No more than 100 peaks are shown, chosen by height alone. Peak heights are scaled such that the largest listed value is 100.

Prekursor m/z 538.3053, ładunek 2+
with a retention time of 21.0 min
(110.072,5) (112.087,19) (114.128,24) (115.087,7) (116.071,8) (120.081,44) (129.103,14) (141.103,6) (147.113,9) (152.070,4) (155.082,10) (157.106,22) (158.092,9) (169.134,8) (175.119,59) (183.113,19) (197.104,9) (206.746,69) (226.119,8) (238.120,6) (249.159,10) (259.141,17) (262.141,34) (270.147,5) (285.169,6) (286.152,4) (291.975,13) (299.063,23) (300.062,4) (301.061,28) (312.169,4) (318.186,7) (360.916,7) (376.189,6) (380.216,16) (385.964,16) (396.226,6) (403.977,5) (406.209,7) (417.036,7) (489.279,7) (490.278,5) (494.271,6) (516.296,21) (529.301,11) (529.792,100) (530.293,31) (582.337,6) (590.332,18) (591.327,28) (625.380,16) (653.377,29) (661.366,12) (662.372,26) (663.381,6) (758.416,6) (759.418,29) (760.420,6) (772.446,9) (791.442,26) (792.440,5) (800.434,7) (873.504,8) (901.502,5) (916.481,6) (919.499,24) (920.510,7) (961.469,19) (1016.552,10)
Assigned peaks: y1+ +R = 175.119; y4+ +AFT = 494.271; y7+ +PVT = 791.442; y7++ = 396.226; y9+ +GA = 919.499; b3+ +RGA = 285.169; b6+ +PVT = 582.337; b7+ +A = 653.377; b8+ +F = 800.434; b9+ +T = 901.502; y1-NH3+ = 158.092; y2-NH3+ = 259.141; y3-NH3+ = 406.209; b2-NH3+ = 197.104; b7-H2O++ = 318.186; a7+ = 625.380; a8+ = 772.446; precursor-H2O++ = 529.301; precursor-NH3++ = 529.792; int GAP = 226.119; Imm-R-NH3 = 112.087; Imm-F = 120.081; precursor-NH3++ isotope = 530.293; y7+ isotope = 792.440; y9+ isotope = 920.510
Best hit: RGAPVTAFTR
Assignment confidence: 0.99
Also possible: nothing close
PTMs: none
Molecular formula: C47H78N16O13
Monoisotopic mass: 1074.5934 Da
Error: +2.4 ppm
Matched intensity: 44%
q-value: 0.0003
Protein match: Pyruvate/ketoisovalerate oxidoreductases common subunit gamma (porG, Q51799)
Residues: 43-52
Protein's organism: Pyrococcus furiosus
Precursor neutral mass: 1074.596 Da
Order not shown by the fragments: G2-A3, P4-T6

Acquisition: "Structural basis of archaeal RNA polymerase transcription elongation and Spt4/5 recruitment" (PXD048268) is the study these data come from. The biological source of the sample is Pyrococcus furiosus. Conditions of this sample: strain: HisOnly; material: His-tag affinity eluate from cell lysate; genotype: plasmid expressing 6xHis-tag only; treatment: pulldown bait: His-tag only (control); time: 12 hours growth; medium: half-strength SME with yeast extract, peptone, pyruvate; setting: 95 °C, anaerobic. Enzymatic digestion was performed using trypsin. What were the spectra measured on? Q Exactive HF.